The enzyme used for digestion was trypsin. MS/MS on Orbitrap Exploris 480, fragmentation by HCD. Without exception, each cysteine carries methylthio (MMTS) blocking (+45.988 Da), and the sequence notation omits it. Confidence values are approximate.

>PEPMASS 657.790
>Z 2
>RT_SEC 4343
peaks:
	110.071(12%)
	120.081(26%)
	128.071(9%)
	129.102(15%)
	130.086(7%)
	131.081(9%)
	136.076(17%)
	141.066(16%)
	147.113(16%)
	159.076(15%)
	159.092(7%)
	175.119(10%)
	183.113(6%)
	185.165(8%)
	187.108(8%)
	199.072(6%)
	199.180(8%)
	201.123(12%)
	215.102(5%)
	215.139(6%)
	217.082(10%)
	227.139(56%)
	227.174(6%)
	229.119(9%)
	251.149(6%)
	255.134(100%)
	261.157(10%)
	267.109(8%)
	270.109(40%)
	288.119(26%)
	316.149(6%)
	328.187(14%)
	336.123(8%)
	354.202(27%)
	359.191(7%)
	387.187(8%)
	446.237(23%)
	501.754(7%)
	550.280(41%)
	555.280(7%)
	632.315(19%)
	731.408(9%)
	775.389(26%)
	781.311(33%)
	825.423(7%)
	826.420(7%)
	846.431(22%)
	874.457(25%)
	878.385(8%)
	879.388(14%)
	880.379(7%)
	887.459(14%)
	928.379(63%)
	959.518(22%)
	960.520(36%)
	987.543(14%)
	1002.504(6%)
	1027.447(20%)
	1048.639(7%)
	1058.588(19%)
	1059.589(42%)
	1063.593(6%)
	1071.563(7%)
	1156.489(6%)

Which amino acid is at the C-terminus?
Lysine [K].

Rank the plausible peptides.
ASEVFCWGQNK
How sure: 0.99

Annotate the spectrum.
147.113	y_1 +K
261.157	y_2 +N
446.237	y_4 +GQ
632.315	y_5 +W
781.311	y_6 +C
928.379	y_7 +F
1027.447	y_8 +V
1156.489	y_9 +E
159.076	b_2 +AS
288.119	b_3 +E
387.187	b_4 +V
129.102	y_1-H2O
130.086	y_1-NH3
141.066	b_2-H2O
270.109	b_3-H2O
131.081	a_2
359.191	a_4
316.149	int(SEV)
120.081	immonium F
159.092	immonium W

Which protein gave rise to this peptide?
Probable E3 ubiquitin-protein ligase HERC4 (Herc4, Q5PQN1), residues 155 to 165 (not unique: other genes encoding it, 1).